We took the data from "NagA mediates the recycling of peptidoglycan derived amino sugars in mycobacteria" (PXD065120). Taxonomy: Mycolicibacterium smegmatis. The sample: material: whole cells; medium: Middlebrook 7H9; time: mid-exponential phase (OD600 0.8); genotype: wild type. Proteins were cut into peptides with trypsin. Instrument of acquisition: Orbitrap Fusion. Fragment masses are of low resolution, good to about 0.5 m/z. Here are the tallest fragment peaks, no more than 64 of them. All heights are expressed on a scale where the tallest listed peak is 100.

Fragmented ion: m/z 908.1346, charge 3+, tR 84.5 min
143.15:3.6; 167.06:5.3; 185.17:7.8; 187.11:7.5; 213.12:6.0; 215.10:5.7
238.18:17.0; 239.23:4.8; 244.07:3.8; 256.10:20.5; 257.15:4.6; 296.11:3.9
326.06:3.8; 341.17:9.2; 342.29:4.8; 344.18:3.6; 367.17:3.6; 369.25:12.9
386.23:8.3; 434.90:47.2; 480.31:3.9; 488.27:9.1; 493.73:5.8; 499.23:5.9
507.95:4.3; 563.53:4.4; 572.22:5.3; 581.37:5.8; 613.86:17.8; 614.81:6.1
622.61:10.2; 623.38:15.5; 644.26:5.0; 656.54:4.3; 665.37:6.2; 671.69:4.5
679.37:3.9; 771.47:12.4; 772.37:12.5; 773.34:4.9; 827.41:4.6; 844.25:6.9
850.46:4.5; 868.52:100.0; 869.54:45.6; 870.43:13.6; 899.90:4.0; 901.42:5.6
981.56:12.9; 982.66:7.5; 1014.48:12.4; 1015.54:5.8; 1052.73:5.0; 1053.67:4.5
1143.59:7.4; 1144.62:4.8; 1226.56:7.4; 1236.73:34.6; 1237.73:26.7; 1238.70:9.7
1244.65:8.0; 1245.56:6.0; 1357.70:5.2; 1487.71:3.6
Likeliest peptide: TDGDRVEAGLETLEPSALPPGEVTIR
P(correct): 99%
Calculated mass: 2721.3821 Da
Precursor mass error: -0.0 ppm
Organism: Mycolicibacterium smegmatis
Ions assigned: 256.10 is b3-H2O; 386.23 is y7++; 434.90 is y8++; 488.27 is y4; 507.95 is b10++; 613.86 is b12-H2O++; 622.61 is b12++; 644.26 is b6; 679.37 is b13++; 771.47 is y7; 850.46 is y8-H2O; 868.52 is y8; 869.54 is y8 iso1; 901.42 is b9; 981.56 is y9; 982.66 is y9 iso1; 1014.48 is b10; 1015.54 is b10 iso1; 1052.73 is y10; 1143.59 is b11; 1144.62 is b11 iso1; 1226.56 is b12-H2O; 1236.73 is y12; 1237.73 is y12 iso1; 1244.65 is b12; 1245.56 is b12 iso1; 1357.70 is b13